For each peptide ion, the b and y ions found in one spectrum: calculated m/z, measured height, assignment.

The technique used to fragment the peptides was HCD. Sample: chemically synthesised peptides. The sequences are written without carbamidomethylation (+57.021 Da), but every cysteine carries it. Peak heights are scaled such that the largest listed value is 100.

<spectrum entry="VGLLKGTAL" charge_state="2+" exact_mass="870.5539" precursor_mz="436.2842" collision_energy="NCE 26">
<mz>132.102 157.097 203.139 270.181 335.218 361.208 370.737 383.265 489.303 511.360 568.382 602.387 669.429 715.471 740.466 772.493</mz>
<intensity>62 38 19 27 1 3 2 7 40 2 2 60 12 33 38 100</intensity>
<ann>"y1" "b2" "y2" "b3" "b7^2" "y4" "b8^2" "b4" "y5" "b5" "b6" "y6" "b7" "y7" "b8" "y8"</ann>
</spectrum>

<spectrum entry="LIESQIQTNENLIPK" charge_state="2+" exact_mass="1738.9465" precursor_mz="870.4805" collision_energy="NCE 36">
<mz>147.113 227.175 244.166 356.218 357.250 443.250 470.334 571.309 684.393 713.419 827.462 928.510 1056.568 1169.652 1384.743 1513.786</mz>
<intensity>16 48 100 15 10 5 2 10 2 2 3 7 7 5 2 1</intensity>
<ann>"y1" "b2" "y2" "b3" "y3" "b4" "y4" "b5" "b6" "y6" "y7" "y8" "y9" "y10" "y12" "y13"</ann>
</spectrum>

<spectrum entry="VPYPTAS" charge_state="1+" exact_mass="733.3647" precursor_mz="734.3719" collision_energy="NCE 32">
<mz>177.087 197.128 278.135 360.192 375.187 457.245 538.251 558.292 629.329 635.304</mz>
<intensity>2 29 7 13 100 5 15 2 5 16</intensity>
<ann>"y2" "b2" "y3" "b3" "y4" "b4" "y5" "b5" "b6" "y6"</ann>
</spectrum>

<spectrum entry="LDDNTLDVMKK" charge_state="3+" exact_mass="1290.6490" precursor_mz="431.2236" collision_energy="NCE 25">
<mz>147.113 229.118 253.162 275.208 310.675 344.145 367.217 406.248 417.741 458.188 474.763 505.317 532.276 559.236 589.790 620.344 733.428 787.347 834.475 948.518</mz>
<intensity>7 12 4 7 3 2 2 11 4 2 12 12 40 17 100 43 13 2 8 3</intensity>
<ann>"y1" "b2" "y4^2" "y2" "y5^2" "b3" "y6^2" "y3" "y7^2" "b4" "y8^2" "y4" "y9^2" "b5" "y10^2" "y5" "y6" "b7" "y7" "y8"</ann>
</spectrum>

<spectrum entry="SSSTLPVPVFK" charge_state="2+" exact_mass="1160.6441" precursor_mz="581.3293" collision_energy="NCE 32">
<mz>147.113 175.071 262.103 294.181 295.189 343.715 363.151 393.250 400.257 476.235 490.302 589.371 686.424 799.508 900.555 987.587</mz>
<intensity>3 13 1 15 1 7 6 8 2 3 74 5 100 25 7 8</intensity>
<ann>"y1" "b2" "b3" "y2" "y5^2" "y6^2" "b4" "y3" "y7^2" "b5" "y4" "y5" "y6" "y7" "y8" "y9"</ann>
</spectrum>

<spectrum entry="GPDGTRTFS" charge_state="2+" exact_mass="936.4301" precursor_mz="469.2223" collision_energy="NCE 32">
<mz>106.050 155.081 253.118 270.108 327.130 343.167 416.701 440.712 510.267 584.279 611.315 668.336 685.326 783.363 832.395</mz>
<intensity>6 21 2 14 1 1 1 23 5 4 10 72 5 100 3</intensity>
<ann>"y1" "b2" "y2" "b3" "b4" "b7^2" "b8^2" "y8^2" "y4" "b6" "y5" "y6" "b7" "y7" "b8"</ann>
</spectrum>

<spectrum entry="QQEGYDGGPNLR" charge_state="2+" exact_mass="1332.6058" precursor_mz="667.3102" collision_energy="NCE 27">
<mz>175.119 257.124 288.203 386.167 443.188 446.220 499.299 539.252 556.320 606.252 613.342 728.369 891.432 948.453 1077.496</mz>
<intensity>8 13 3 3 2 8 11 5 16 2 30 100 16 33 33</intensity>
<ann>"y1" "b2" "y2" "b3" "b4" "y8^2" "y4" "y10^2" "y5" "b5" "y6" "y7" "y8" "y9" "y10"</ann>
</spectrum>

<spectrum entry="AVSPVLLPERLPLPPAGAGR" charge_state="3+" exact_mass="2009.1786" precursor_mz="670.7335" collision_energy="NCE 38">
<mz>171.113 175.119 258.145 264.648 303.178 313.174 355.198 360.199 431.236 454.266 528.289 552.835 617.357 625.342 665.883 722.425 738.426 778.967 828.501 835.478 877.028 920.544 948.562</mz>
<intensity>22 10 7 10 1 20 2 5 5 3 25 15 2 38 100 49 2 66 23 31 42 28 12</intensity>
<ann>"b2" "y1" "b3" "y6^2" "y3" "y7^2" "b4" "y4" "y5" "b5" "y6" "y11^2" "y12^2" "y7" "y13^2" "y14^2" "y8" "y15^2" "y16^2" "y9" "y17^2" "y18^2" "y10"</ann>
</spectrum>